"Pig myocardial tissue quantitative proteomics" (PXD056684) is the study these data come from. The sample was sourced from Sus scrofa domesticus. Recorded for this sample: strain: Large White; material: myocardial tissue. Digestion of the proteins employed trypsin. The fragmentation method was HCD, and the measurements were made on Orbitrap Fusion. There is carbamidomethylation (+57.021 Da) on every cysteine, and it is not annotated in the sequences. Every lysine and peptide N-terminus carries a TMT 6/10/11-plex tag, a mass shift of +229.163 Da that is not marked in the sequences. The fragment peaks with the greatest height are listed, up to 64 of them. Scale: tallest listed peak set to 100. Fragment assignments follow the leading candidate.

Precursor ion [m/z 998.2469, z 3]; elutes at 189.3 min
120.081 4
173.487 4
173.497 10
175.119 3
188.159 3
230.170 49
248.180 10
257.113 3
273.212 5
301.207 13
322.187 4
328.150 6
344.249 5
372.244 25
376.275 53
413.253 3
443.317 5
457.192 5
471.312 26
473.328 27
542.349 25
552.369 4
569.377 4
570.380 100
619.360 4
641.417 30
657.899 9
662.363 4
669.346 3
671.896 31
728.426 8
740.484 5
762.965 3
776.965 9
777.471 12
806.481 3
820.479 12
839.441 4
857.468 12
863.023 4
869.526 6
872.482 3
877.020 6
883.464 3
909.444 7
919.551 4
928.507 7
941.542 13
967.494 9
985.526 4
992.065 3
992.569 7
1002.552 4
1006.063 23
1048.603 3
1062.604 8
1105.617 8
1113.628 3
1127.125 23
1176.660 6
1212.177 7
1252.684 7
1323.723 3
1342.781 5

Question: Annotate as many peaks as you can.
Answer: y_1 +K (376.275); y_2 +P (473.328); y_3 +P (570.380); y_4 +A (641.417); y_5 +V (740.484); y_6 +E (869.526); b_1 +A (301.207); b_2 +A (372.244); b_3 +V (471.312); b_4 +A (542.349); b_5 +W (728.426); b_6 +E (857.468); b_7 +A (928.507); b_8 +G (985.526); b_9 +K (1342.781); b_9 2+ (671.896); b_11 2+ +PL (776.965); b_12 2+ +S (820.479); b_13 2+ +I (877.020); b_14 2+ +E (941.542); b_15 2+ +E (1006.063); b_16 2+ +I (1062.604); b_17 2+ +E (1127.125); b_18 2+ +V (1176.660); b_19 2+ +A (1212.177); y_3-H2O (552.369); a_1 (273.212); a_2 (344.249); a_3 (443.317); precursor-NH3 3+ (992.569); int(PLSIEE) (669.346); intact tag (230.170); b_11 2+ 13C (777.471)

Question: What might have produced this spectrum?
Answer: AAVAWEAGKPLSIEEIEVAPPK (99%)

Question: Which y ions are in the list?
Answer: y1, y2, y3, y4, y5 and y6.

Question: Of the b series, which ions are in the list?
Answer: b1, b2, b3, b4, b5, b6, b7, b8, b9, b11, b12, b13, b14, b15, b16, b17, b18 and b19.

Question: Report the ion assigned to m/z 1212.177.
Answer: The signal at m/z 1212.177 corresponds to b_19 2+, namely the first 19 residues (AAVAWEAGKPLSIEEIEVA), charge 2+.

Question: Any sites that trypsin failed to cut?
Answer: There are none.